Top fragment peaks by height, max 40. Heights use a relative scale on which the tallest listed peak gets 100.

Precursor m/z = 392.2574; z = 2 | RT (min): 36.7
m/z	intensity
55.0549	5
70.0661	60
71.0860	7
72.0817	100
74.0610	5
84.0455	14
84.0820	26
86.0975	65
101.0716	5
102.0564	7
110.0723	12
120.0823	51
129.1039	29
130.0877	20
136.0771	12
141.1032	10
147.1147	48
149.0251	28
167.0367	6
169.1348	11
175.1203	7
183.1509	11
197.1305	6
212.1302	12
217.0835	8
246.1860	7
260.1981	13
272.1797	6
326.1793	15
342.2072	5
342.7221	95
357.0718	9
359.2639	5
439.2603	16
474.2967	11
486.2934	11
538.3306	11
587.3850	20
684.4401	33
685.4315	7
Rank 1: VPLDLVK, secure
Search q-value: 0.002
Protein: Solute carrier family 25 member 3 (SLC25A3, Q00325)
Location: 84-90
Organism: Homo sapiens
Cleavage: one end was not made by the enzyme
Order taken from the database: none
Marked peaks:
imm P	70.0661
imm V	72.0817
imm K-NH3	84.0820
imm L/I	86.0975
y1-H2O	129.1039
y1-NH3	130.0877
y1	147.1147
a2	169.1348
b2	197.1305
y2	246.1860
internal LDL	342.2072
y6 2+	342.7221
y3	359.2639
internal PLDL	439.2603
y4	474.2967
b5	538.3306
y5	587.3850
y6	684.4401

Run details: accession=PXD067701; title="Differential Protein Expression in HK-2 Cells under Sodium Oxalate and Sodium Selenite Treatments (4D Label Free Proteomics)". The specimen is from Homo sapiens. Experimental condition: strain: HK-2; material: cells; treatment: sodium oxalate. Proteins were cut into peptides with trypsin. Fragment spectra were generated by HCD and measured on Q Exactive.